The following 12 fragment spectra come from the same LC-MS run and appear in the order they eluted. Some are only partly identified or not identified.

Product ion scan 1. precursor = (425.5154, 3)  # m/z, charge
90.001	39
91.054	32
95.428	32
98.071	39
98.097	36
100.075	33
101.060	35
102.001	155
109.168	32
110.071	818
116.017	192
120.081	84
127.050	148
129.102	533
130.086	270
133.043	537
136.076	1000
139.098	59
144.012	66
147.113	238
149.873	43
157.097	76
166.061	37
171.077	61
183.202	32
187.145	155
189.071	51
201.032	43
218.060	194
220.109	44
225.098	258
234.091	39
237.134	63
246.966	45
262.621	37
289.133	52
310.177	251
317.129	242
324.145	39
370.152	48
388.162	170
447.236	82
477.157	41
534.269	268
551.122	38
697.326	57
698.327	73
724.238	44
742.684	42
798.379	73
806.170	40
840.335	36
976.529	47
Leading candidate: C(cam)GVC(cam)TYSHYK
Probability correct: 99%
Other contenders: none found
Elemental formula: C54H79N15O17S2 | Peptide ends: one end was not made by the enzyme
Interpreted peaks: 110.071 [imm(H)] | 129.102 [y(1)-H2O] | 130.086 [y(1)-NH3] | 133.043 [a(1)] | 136.076 [imm(Y)] | 147.113 [y(1)] | 157.097 [int. GV] | 218.060 [b(2)] | 225.098 [int. SH] | 289.133 [a(3)] | 310.177 [y(2)] | 317.129 [b(3)] | 370.152 [int. YSH-H2O] | 388.162 [int. YSH] | 447.236 [y(3)] | 477.157 [b(4)] | 534.269 [y(4)] | 697.326 [y(5)] | 798.379 [y(6)]

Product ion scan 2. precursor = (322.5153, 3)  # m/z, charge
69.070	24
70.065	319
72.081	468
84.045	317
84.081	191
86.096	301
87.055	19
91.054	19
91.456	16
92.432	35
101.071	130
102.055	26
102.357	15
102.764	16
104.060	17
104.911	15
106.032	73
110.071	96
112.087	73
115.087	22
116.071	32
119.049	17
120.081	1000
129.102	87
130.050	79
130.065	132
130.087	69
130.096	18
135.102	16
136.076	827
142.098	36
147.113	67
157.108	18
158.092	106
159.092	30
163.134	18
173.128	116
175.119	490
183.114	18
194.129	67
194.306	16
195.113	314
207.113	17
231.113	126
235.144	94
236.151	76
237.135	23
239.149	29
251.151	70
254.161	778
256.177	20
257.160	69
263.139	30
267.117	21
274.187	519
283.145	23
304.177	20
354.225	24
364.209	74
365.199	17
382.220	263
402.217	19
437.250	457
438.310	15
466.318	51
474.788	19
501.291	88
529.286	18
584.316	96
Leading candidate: RPQFYVR
Probability correct: 98%
Other contenders: none found
Elemental formula: C45H68N14O10 | Source protein: Elongation factor Tu (tuf, P56003) | Peptide ends: one end was not made by the enzyme
Interpreted peaks: 70.065 [imm(P)] | 72.081 [imm(V)] | 84.045 [imm(Q-NH3)] | 101.071 [imm(Q)] | 112.087 [imm(R-NH3)] | 120.081 [imm(F)] | 136.076 [imm(Y)] | 157.108 [y(1)-H2O] | 158.092 [y(1)-NH3] | 175.119 [y(1)] | 235.144 [int. YV-CO] | 236.151 [b(2)-H2O] | 237.135 [b(2)-NH3] | 254.161 [b(2)] | 256.177 [y(2)-H2O] | 257.160 [y(2)-NH3] | 263.139 [int. YV] | 274.187 [y(2)] | 354.225 [a(3)] | 364.209 [b(3)-H2O] | 382.220 [b(3)] | 437.250 [y(3)] | 501.291 [a(4)] | 529.286 [b(4)] | 584.316 [y(4)]

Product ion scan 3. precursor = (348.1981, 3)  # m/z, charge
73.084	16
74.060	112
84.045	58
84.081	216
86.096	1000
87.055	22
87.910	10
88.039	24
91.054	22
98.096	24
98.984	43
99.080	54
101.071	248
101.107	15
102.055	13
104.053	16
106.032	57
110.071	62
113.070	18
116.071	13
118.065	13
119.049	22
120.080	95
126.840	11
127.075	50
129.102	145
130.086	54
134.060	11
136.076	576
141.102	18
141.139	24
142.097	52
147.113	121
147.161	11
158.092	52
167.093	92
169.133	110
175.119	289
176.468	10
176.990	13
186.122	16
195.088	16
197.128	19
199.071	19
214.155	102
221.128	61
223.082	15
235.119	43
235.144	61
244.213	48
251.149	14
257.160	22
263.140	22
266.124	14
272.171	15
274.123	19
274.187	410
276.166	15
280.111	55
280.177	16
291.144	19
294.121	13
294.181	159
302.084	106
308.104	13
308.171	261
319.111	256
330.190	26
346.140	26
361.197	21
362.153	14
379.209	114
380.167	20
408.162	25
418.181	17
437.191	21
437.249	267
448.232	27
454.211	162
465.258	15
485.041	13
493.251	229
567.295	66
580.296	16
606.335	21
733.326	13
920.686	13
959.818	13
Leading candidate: LH(cam)ANIYVR
Probability correct: 50%
Other contenders: (cam)-LHANIYVR [25%]
Too few site-determining ions to place the modification firmly.
Interpreted peaks for the leading candidate: 86.096 [imm(L/I)] | 87.055 [imm(N)] | 110.071 [imm(H)] | 136.076 [imm(Y)] | 158.092 [y(1)-NH3] | 175.119 [y(1)] | 235.144 [int. YV-CO] | 257.160 [y(2)-NH3] | 263.140 [int. YV] | 266.124 [int. H(cam)A] | 274.187 [y(2)] | 280.177 [a(2)] | 308.171 [b(2)] | 361.197 [b(3)-H2O] | 379.209 [b(3)] | 380.167 [int. H(cam)AN] | 437.249 [y(3)] | 465.258 [a(4)] | 493.251 [b(4)] | 606.335 [b(5)]

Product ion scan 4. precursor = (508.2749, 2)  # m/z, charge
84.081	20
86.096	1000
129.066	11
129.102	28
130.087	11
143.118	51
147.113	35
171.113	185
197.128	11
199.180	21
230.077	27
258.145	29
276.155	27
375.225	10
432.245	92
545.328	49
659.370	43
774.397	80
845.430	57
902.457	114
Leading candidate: IGAN(deam)NIGVEK
Probability correct: 95%
Other contenders: none found
Elemental formula: C43H74N12O16 | Source protein: Large ribosomal subunit protein bL19 (rplS, P56044)
Interpreted peaks: 84.081 [imm(K-NH3)] | 86.096 [imm(L/I)] | 129.066 [int. GA] | 129.102 [y(1)-H2O] | 130.087 [y(1)-NH3] | 143.118 [a(2)] | 147.113 [y(1)] | 171.113 [b(2)] | 230.077 [int. N(deam)N] | 258.145 [y(2)-H2O] | 276.155 [y(2)] | 375.225 [y(3)] | 432.245 [y(4)] | 545.328 [y(5)] | 659.370 [y(6)] | 774.397 [y(7)] | 845.430 [y(8)] | 902.457 [y(9)]

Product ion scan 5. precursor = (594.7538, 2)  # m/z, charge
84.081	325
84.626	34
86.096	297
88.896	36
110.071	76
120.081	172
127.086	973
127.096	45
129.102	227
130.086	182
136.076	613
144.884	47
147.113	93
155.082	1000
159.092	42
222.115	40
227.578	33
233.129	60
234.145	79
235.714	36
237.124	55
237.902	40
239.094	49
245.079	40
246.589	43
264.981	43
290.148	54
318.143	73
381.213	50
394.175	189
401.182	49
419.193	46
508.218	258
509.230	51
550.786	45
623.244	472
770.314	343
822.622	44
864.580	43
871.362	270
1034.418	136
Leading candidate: GPYTFN(deam)NC(cam)SK
Probability correct: 95%
Other contenders: none found
Elemental formula: C51H73N13O18S
Interpreted peaks: 84.081 [imm(K-NH3)] | 120.081 [imm(F)] | 127.086 [a(2)] | 129.102 [y(1)-H2O] | 130.086 [y(1)-NH3] | 136.076 [imm(Y)] | 147.113 [y(1)] | 155.082 [b(2)] | 234.145 [y(2)] | 290.148 [a(3)] | 318.143 [b(3)] | 394.175 [y(3)] | 401.182 [b(4)-H2O] | 419.193 [b(4)] | 508.218 [y(4)] | 623.244 [y(5)] | 770.314 [y(6)] | 871.362 [y(7)] | 1034.418 [y(8)]

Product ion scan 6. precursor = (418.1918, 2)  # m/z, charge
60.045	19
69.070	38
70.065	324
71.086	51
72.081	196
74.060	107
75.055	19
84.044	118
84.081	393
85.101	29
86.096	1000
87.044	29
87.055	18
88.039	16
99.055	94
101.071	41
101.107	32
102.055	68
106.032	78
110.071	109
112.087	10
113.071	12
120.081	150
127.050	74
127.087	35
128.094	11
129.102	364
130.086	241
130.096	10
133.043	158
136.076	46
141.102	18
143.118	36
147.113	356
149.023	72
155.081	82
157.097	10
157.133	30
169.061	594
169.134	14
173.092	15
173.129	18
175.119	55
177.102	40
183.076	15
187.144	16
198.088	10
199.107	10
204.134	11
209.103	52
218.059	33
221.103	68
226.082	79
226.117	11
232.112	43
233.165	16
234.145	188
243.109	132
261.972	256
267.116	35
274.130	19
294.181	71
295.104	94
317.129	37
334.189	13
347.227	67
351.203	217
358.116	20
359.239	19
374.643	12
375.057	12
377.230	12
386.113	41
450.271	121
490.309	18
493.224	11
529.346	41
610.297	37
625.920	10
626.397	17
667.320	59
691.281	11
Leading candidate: AN(-nh3)GC(cam)VGFK
Probability correct: 75%
Other contenders: none found
Interpreted peaks: 72.081 [imm(V)] | 84.081 [imm(K-NH3)] | 101.107 [imm(K)] | 120.081 [imm(F)] | 129.102 [y(1)-H2O] | 130.086 [y(1)-NH3] | 133.043 [imm(C(cam))] | 147.113 [y(1)] | 169.061 [b(2)] | 198.088 [a(3)] | 226.082 [b(3)] | 294.181 [y(2)] | 317.129 [int. GC(cam)V] | 351.203 [y(3)] | 358.116 [a(4)] | 386.113 [b(4)] | 450.271 [y(4)] | 610.297 [y(5)] | 667.320 [y(6)]

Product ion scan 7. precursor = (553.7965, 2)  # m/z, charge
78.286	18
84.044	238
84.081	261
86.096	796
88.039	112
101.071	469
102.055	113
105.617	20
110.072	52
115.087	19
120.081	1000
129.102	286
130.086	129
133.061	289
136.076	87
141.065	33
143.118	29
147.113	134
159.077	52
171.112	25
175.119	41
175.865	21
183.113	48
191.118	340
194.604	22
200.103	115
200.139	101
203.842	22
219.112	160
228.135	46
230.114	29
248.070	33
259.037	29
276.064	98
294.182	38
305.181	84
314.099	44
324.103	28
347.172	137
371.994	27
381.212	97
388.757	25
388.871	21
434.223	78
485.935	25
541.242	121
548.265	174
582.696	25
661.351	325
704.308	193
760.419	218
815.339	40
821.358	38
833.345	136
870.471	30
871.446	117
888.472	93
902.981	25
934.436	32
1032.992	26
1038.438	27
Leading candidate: FAQVLNEGTK
Probability correct: 99%
Other contenders: none found
Elemental formula: C49H79N13O16 | Source protein: Non-peptidase homolog YmxG (ymxG, O25371) | Peptide ends: one end was not made by the enzyme
Interpreted peaks: 84.044 [imm(E-H2O)] | 84.081 [imm(K-NH3)] | 86.096 [imm(L/I)] | 101.071 [imm(Q)] | 102.055 [imm(E)] | 120.081 [imm(F)] | 129.102 [y(1)-H2O] | 130.086 [y(1)-NH3] | 141.065 [int. GT-H2O] | 147.113 [y(1)] | 159.077 [int. GT] | 191.118 [a(2)] | 200.103 [int. AQ] | 200.139 [int. QV-CO] | 219.112 [b(2)] | 228.135 [int. QV] | 305.181 [y(3)] | 347.172 [b(3)] | 434.223 [y(4)] | 548.265 [y(5)] | 661.351 [y(6)] | 760.419 [y(7)] | 870.471 [y(8)-H2O] | 871.446 [y(8)-NH3] | 888.472 [y(8)]

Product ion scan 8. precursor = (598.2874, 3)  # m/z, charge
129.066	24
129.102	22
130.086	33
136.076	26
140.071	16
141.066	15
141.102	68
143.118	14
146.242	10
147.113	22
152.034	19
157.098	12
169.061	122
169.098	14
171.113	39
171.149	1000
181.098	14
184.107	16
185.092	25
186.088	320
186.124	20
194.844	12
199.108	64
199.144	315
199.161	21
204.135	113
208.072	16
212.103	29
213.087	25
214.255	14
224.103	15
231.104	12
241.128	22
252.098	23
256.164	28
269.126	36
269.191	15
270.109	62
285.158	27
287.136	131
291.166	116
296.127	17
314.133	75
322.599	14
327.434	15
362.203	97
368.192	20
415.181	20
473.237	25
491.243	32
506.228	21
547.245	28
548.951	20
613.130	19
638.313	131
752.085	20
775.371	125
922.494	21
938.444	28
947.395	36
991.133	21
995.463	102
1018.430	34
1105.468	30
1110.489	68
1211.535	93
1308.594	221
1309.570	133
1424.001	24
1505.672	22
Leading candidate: unidentified

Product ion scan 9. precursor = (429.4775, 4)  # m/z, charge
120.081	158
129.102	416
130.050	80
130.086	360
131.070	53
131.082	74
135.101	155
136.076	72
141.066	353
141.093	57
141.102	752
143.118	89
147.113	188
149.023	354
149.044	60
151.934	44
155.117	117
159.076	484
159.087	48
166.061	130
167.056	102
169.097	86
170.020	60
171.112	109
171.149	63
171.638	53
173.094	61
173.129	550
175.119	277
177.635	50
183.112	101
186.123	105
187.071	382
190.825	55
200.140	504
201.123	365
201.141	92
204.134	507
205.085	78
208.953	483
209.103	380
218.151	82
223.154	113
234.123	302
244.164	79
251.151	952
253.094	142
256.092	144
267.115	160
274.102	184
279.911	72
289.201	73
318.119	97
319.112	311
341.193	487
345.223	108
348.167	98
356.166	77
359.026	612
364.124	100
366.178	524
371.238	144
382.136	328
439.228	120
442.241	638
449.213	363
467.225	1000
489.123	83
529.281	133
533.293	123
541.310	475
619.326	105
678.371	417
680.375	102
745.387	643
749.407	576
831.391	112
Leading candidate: LHDTIGESLAHVTH(cam)K
Probability correct: 75%
Other contenders: none found
Interpreted peaks: 129.102 [y(1)-H2O] | 130.086 [y(1)-NH3] | 147.113 [y(1)] | 223.154 [a(2)] | 251.151 [b(2)] | 256.092 [int. GES-H2O] | 274.102 [int. GES] | 341.193 [y(2)] | 348.167 [b(3)-H2O] | 366.178 [b(3)] | 439.228 [a(4)] | 442.241 [y(3)] | 449.213 [b(4)-H2O] | 467.225 [b(4)] | 541.310 [y(4)] | 619.326 [b(6)-H2O] | 678.371 [y(5)] | 749.407 [y(6)]

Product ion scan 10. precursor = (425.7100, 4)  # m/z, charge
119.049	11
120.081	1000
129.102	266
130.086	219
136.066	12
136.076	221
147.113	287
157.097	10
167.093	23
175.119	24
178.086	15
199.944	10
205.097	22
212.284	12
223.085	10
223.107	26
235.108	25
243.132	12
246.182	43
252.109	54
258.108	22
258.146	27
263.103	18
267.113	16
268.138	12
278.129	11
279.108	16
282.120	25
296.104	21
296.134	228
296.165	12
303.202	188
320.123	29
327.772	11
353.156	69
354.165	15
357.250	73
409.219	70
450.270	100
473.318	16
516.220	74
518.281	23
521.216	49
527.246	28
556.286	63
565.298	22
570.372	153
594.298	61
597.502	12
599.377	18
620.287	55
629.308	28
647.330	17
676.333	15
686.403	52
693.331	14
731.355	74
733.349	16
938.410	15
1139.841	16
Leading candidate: (cam)-THIGQHQEFDFGVK
Probability correct: 60%
Other contenders: TH(cam)IGQHQEFDFGVK [10%]
Too few site-determining ions to place the modification firmly.
Interpreted peaks for the leading candidate: 120.081 [imm(F)] | 129.102 [y(1)-H2O] | 130.086 [y(1)-NH3] | 147.113 [y(1)] | 157.097 [int. GV] | 205.097 [int. FG] | 235.108 [int. FD-CO] | 246.182 [y(2)] | 258.108 [int. QE] | 263.103 [int. FD] | 268.138 [a(2)] | 296.134 [b(2)] | 303.202 [y(3)] | 320.123 [int. DFG] | 409.219 [b(3)] | 450.270 [y(4)] | 565.298 [y(5)] | 594.298 [b(5)] | 731.355 [b(6)]

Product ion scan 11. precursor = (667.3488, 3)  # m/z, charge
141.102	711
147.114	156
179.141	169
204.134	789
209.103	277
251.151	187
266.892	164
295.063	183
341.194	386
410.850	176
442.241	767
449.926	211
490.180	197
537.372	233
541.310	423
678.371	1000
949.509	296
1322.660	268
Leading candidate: ERLHDTIGESLAHVTH(cam)K
Probability correct: 35%
Other contenders: none found
Interpreted peaks: 147.114 [y(1)] | 209.103 [int. AH] | 251.151 [int. LH] | 341.194 [y(2)] | 442.241 [y(3)] | 541.310 [y(4)] | 678.371 [y(5)] | 949.509 [y(8)] | 1322.660 [b(12)]

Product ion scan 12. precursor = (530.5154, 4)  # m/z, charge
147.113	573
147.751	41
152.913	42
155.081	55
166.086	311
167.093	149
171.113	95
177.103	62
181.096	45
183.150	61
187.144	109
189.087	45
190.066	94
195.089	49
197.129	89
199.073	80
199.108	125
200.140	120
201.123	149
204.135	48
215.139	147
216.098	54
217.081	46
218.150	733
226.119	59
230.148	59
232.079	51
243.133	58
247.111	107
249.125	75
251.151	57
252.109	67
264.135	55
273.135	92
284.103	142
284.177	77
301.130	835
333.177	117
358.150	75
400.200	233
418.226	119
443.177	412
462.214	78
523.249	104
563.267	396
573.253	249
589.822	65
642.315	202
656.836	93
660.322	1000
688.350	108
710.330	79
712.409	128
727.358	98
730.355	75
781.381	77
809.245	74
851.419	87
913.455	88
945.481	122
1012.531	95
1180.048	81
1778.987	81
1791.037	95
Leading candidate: YHVSGLH(cam)HGPIGFPTEDAK
Probability correct: 60%
Other contenders: YHVSGLHH(cam)GPIGFPTEDAK [10%]
Too few site-determining ions to place the modification firmly.
Interpreted peaks for the leading candidate: 147.113 [y(1)] | 155.081 [int. GP] | 167.093 [y(3)(2+)] | 171.113 [int. GL] | 181.096 [int. PT-H2O] | 195.089 [int. HG] | 199.108 [int. PT] | 200.140 [y(2)-H2O] | 201.123 [y(2)-NH3] | 218.150 [y(2)] | 273.135 [a(2)] | 301.130 [b(2)] | 333.177 [y(3)] | 400.200 [b(3)] | 443.177 [int. PTED] | 462.214 [y(4)] | 523.249 [b(9)(2+)] | 563.267 [y(5)] | 642.315 [y(6)-H2O] | 656.836 [b(12)(2+)] | 660.322 [y(6)] | 730.355 [b(13)(2+)] | 851.419 [b(7)]

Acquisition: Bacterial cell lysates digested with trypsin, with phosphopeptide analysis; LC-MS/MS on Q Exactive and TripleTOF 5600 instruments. Recorded for this sample: organism: Helicobacter pylori. Proteolytic enzyme: trypsin.